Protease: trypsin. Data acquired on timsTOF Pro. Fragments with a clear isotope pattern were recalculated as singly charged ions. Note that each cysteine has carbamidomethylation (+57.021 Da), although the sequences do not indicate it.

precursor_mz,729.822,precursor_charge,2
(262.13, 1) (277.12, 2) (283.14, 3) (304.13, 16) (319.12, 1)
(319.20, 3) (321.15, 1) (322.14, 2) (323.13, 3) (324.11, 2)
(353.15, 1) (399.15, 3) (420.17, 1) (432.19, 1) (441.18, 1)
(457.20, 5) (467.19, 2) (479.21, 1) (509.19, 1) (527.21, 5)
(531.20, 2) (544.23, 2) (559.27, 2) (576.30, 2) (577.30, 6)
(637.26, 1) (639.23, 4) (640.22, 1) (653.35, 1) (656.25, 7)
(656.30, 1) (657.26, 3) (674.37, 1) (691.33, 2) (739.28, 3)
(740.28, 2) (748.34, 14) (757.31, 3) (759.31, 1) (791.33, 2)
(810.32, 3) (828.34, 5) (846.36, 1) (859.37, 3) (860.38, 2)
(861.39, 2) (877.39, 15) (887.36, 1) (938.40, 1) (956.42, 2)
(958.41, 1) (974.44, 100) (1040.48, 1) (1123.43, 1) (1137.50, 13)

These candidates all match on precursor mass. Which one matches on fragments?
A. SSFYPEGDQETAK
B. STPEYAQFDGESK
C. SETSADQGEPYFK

A (SSFYPEGDQETAK). Looking at matched b and y ions, we get 8 for A, 0 for B and 0 for C.

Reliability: 0.99
Fragment annotation: {"y9": 974.44, "b3-H2O": 304.13, "y8": 877.39, "y7": 748.34, "y10": 1137.50, "int(PEGDQ)": 527.21, "int(PEGD)": 399.15, "y3": 319.20, "y8-H2O": 859.37, "y9-H2O": 956.42, "y6": 691.33, "y5": 576.30, "y5-NH3": 559.27, "b3": 322.14, "b4-H2O": 467.19, "y9-NH3++": 479.21, "b10-NH3": 1123.43}